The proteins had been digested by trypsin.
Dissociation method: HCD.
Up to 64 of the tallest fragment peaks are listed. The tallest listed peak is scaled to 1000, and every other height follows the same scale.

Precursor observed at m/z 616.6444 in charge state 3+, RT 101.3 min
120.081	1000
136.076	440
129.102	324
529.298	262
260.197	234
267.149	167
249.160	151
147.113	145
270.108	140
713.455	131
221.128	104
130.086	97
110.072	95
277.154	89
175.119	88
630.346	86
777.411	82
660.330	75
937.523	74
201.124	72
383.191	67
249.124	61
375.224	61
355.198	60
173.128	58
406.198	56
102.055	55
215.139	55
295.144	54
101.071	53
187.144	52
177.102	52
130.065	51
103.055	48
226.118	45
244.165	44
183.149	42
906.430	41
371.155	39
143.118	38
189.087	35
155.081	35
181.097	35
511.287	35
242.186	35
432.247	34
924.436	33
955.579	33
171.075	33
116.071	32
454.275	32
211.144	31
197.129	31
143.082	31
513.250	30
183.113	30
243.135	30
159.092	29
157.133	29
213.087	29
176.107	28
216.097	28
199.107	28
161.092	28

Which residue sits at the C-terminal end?
Lysine (K)

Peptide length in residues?
A total of 17 residues.

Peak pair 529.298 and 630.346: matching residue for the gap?
The gap comes to 101.048. The residue that fits is threonine (T), residue mass 101.048.

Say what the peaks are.
- F immonium, 120.081
- Y immonium, 136.076
- y1-H2O, 129.102
- y5, 529.298
- y2, 260.197
- int FF-CO, 267.149
- y1, 147.113
- int PGN(+0.98), 270.108
- int TF-CO, 221.128
- y1-NH3, 130.086
- y6, 630.346
- y7, 777.411
- b7, 660.330
- int PGN(+0.98)L, 383.191
- int TF, 249.124
- y3, 375.224
- int FF, 295.144
- b9-H2O, 906.430
- int TPGN(+0.98), 371.155
- b2, 189.087
- int PG, 155.081
- int TP-H2O, 181.097
- y2-H2O, 242.186
- y4, 432.247
- b9, 924.436
- b2-H2O, 171.075
- int TN, 216.097
- int TP, 199.107
- a2, 161.092

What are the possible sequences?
{"STNKGTAYTFFTPGN(+0.98)LK": 0.99}

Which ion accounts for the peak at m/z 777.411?
m/z: 777.411 | Ion: y7 | Description: the last 7 residues (FTPGNLK), charge 1+

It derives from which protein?
Probable ATP-dependent RNA helicase DDX17 (DDX17, Q92841), residues 512 to 528.